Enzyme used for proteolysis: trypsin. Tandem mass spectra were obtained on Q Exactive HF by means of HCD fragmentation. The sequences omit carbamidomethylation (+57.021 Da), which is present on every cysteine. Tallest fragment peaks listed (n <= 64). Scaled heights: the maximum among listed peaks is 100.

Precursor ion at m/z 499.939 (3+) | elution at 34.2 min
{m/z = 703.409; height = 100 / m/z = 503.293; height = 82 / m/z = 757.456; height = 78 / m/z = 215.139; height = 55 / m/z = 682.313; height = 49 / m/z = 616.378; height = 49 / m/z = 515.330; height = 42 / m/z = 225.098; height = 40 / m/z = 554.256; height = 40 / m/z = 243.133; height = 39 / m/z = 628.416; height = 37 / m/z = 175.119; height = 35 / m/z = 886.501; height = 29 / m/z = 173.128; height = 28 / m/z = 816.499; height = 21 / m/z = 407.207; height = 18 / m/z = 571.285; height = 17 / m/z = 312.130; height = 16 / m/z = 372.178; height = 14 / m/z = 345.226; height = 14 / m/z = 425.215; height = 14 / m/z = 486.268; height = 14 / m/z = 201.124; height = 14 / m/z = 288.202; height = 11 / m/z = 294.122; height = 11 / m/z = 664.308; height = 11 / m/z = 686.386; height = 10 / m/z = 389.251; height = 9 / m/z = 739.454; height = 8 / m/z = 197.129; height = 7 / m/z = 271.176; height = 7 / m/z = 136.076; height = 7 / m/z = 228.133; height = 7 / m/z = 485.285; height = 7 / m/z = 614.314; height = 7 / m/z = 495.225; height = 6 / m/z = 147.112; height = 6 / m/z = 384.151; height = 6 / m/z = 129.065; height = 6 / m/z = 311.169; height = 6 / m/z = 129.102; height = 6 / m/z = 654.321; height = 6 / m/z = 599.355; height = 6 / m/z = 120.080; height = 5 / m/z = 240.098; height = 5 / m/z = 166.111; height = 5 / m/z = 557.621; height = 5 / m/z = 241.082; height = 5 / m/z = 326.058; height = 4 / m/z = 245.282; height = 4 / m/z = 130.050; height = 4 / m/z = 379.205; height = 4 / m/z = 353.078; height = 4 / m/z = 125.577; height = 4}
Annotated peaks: 173.128: SI-CO internal | 175.119: y1 | 197.129: TI-H2O internal | 201.124: SI internal | 215.139: TI internal | 225.098: b2 | 228.133: IN internal | 243.133: IE internal | 271.176: y2-NH3 | 288.202: y2 | 294.122: b3-H2O | 312.130: b3 | 389.251: y3 | 407.207: b4-H2O | 425.215: b4 | 485.285: y4-H2O | 486.268: y4-NH3 | 503.293: y4 | 554.256: b5 | 599.355: y5-NH3 | 616.378: y5 | 654.321: a6 | 664.308: b6-H2O | 682.313: b6 | 686.386: y6-NH3 | 703.409: y6 | 816.499: y7
Rank 1: SHSIEQLSINTIR (0.99)
PTMs: none
Elemental formula: C63H108N20O22
Calculated mass: 1496.7947 Da
Backbone bonds with an ion: 11 of 12
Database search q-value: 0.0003
Observed mass: 1496.795 Da